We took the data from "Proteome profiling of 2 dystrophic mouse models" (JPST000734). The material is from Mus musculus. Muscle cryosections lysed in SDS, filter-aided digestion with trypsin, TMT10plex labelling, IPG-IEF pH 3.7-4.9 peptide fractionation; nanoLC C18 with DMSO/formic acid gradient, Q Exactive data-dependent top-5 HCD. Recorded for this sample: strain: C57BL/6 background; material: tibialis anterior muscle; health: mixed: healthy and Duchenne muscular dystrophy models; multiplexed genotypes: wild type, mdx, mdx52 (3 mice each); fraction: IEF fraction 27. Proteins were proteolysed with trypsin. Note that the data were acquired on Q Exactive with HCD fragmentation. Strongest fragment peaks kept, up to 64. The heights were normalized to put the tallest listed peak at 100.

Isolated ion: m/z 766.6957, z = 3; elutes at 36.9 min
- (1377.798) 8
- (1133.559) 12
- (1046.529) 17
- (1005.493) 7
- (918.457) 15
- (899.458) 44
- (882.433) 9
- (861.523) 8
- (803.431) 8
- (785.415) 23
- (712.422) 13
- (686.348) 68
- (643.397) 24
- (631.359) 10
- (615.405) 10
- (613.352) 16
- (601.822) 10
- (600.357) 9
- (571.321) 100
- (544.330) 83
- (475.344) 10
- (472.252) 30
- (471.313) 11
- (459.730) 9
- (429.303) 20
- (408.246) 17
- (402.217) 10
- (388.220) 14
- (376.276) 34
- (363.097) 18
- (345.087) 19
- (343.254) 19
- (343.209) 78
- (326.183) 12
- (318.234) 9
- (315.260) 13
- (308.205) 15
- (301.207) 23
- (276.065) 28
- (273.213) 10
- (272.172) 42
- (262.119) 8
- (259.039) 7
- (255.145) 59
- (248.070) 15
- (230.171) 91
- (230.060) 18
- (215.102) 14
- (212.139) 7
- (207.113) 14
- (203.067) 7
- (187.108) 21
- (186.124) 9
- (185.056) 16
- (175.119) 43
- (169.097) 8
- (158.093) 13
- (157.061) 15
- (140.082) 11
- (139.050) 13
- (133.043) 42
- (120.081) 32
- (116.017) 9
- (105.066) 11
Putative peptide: AK[TMT6plex]DVC[Carbamidomethyl]DSC[Carbamidomethyl]SFNVDVEAPR - very strong
Modifications: a TMT 6/10/11-plex tag on K2, carbamidomethylation on C5 and carbamidomethylation on C8; Chemical formula: C92[13C]4H153N26[15N]O34S2; Error: +1.5 ppm; Intensity explained: 76%; Cleavages seen: 16 of 17; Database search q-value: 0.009; Precursor neutral mass: 2297.065 Da
Matched peaks:
120.08,imm. F
133.04,imm. C(cam)
158.09,y1-NH3
169.10,AP internal
175.12,y1
185.06,DS-H2O internal
187.11,DV-CO internal
203.07,DS internal
215.10,DV internal
230.06,SC[Carbamidomethyl]-H2O internal
230.17,intact tag
248.07,SC[Carbamidomethyl] internal
255.15,y2-NH3
262.12,FN internal
272.17,y2
276.07,C[Carbamidomethyl]D internal
326.18,y3-NH3
343.21,y3
345.09,C[Carbamidomethyl]DS-H2O internal
363.10,C[Carbamidomethyl]DS internal
402.22,b5 2+
429.30,b2
459.73,b6 2+
472.25,y4
544.33,b3
571.32,y5
615.41,a4
643.40,b4
686.35,y6
785.42,y7
803.43,b5
882.43,y8-NH3
899.46,y8
918.46,b6
1005.49,b7
1046.53,y9
1133.56,y10